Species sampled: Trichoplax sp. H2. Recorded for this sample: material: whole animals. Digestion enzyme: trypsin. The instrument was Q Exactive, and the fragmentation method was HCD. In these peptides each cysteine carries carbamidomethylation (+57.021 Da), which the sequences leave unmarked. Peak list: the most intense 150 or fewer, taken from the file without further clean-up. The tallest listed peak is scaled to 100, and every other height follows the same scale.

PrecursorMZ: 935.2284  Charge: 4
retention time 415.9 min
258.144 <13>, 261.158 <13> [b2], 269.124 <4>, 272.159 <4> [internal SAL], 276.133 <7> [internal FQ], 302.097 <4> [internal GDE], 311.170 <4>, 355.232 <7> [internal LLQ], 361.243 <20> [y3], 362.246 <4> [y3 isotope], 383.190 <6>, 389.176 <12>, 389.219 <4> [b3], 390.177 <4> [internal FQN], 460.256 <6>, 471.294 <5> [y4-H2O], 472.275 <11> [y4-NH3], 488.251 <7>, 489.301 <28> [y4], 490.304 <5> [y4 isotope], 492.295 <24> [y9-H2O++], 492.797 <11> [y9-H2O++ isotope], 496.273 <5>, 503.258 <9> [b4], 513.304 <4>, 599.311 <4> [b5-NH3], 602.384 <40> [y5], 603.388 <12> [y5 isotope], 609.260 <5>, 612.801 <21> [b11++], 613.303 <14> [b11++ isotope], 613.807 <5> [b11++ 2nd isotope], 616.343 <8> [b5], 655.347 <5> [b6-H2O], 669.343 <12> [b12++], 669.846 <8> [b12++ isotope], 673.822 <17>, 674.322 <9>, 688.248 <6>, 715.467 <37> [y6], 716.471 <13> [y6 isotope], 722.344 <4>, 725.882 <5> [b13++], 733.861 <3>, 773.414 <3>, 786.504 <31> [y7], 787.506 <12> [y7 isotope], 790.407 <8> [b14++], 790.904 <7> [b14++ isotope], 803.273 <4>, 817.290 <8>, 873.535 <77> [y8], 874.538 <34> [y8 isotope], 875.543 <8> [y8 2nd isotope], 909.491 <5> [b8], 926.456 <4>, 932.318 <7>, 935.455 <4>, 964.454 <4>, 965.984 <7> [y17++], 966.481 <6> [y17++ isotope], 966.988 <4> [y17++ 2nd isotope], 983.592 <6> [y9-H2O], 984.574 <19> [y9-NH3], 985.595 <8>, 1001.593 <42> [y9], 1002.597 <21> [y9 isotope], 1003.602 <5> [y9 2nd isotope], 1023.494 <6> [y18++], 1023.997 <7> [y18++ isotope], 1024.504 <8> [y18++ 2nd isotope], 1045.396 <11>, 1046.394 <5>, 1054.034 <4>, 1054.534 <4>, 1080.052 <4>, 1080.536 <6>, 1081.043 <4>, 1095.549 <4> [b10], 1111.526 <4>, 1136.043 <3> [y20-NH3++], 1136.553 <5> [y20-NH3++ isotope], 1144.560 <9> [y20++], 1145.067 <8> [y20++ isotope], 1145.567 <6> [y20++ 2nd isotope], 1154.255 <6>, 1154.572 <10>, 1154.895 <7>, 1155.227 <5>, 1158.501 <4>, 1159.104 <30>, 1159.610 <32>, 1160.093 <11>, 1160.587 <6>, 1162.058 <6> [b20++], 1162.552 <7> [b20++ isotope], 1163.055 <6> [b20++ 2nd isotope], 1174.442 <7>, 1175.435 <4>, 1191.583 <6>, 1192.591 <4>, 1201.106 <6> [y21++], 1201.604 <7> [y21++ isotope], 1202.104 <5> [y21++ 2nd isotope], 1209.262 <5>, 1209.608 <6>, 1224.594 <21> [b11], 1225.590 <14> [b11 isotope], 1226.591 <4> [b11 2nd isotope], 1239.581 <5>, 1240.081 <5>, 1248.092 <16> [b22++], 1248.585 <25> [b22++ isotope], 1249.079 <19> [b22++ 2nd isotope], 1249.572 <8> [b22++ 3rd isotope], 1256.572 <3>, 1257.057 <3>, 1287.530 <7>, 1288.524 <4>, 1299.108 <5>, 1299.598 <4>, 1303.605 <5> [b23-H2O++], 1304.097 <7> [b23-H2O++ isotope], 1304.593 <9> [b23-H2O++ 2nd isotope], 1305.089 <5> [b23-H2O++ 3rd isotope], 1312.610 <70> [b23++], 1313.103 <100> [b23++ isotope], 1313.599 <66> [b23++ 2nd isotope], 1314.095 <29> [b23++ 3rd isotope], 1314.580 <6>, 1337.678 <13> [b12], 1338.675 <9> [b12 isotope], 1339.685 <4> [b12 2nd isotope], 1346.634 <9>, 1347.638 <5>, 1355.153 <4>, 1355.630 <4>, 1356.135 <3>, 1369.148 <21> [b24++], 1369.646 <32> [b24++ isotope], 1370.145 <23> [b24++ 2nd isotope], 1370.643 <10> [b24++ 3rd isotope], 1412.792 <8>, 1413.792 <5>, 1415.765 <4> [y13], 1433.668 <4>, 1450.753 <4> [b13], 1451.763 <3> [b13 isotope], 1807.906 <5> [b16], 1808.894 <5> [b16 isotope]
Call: IFQNIGVHDAEILELDERDDGDEIQSALLQLTK - 99%
Elemental formula: C162H261N43O58 | Calculated mass: 3736.8796 Da | Precursor mass error: +1.3 ppm | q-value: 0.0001 | Precursor neutral mass: 3736.884 Da | Order taken from the database: I1-F2, G6-H8, D9-A10, E17-D20, G21-D22, L31-K33